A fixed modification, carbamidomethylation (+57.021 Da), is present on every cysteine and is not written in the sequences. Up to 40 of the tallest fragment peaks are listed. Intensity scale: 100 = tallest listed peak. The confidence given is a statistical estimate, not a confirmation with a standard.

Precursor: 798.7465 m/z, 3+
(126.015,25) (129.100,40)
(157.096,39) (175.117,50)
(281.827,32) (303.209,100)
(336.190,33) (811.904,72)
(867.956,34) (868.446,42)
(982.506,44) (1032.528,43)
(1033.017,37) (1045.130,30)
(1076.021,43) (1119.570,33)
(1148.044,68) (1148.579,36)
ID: VGSSTDLITQRVEFVQESDKR
Conf.: probable
Matched intensity: 42%; Bond coverage: 5 of 20; Measured neutral mass: 2393.218 Da
Annotated peaks:
(126.015,25)(none) (129.100,40)(a2)
(157.096,39)(b2) (175.117,50)(y1)
(281.827,32)(none) (303.209,100)(y2)
(336.190,33)(none) (811.904,72)(none)
(867.956,34)(y14++) (868.446,42)(none)
(982.506,44)(none) (1032.528,43)(y17++)
(1033.017,37)(none) (1045.130,30)(none)
(1076.021,43)(none) (1119.570,33)(y19++)
(1148.044,68)(none) (1148.579,36)(none)

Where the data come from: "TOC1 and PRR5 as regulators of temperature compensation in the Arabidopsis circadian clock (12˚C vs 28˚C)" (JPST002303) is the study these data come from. The specimen is from Arabidopsis thaliana. Digestion: trypsin. Fragmentation: HCD; instrument: Orbitrap Exploris 480.